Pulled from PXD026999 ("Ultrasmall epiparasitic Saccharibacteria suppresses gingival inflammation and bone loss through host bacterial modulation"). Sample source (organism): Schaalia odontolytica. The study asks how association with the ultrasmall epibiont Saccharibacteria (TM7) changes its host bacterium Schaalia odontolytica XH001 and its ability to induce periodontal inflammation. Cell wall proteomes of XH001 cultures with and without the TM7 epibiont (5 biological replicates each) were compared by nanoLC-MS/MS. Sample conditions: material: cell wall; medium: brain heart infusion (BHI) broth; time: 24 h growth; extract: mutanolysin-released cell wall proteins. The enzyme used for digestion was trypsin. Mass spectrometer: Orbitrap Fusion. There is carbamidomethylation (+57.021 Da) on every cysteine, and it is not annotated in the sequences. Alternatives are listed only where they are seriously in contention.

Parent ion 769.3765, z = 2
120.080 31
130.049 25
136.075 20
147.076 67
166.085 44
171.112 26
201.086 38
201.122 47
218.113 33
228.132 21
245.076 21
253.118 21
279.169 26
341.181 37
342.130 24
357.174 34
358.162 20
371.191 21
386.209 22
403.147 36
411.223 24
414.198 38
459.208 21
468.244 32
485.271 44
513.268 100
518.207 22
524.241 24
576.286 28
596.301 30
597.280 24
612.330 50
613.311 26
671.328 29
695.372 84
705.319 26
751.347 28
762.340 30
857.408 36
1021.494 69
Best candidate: VGAEGVVTVEETNSF
Confidence: 99%
Modifications: none | Explained intensity: 37% | Cleavages seen: 7 of 14 | Observed mass: 1536.738 Da | Termini: one end was not made by the enzyme
Fragment ions:
| m/z | ion |
|---|---|
| 513.268 | b6 |
| 695.372 | b8-H2O |
| 612.330 | b7 |
| 485.271 | a6 |
| 166.085 | y1 |
| 414.198 | b5 |
| 357.174 | b4 |
| 120.080 | Imm-F |
| 459.208 | internal-TVEE |
| 228.132 | b3 |
| 253.118 | y2 |
| 358.162 | internal-VEE |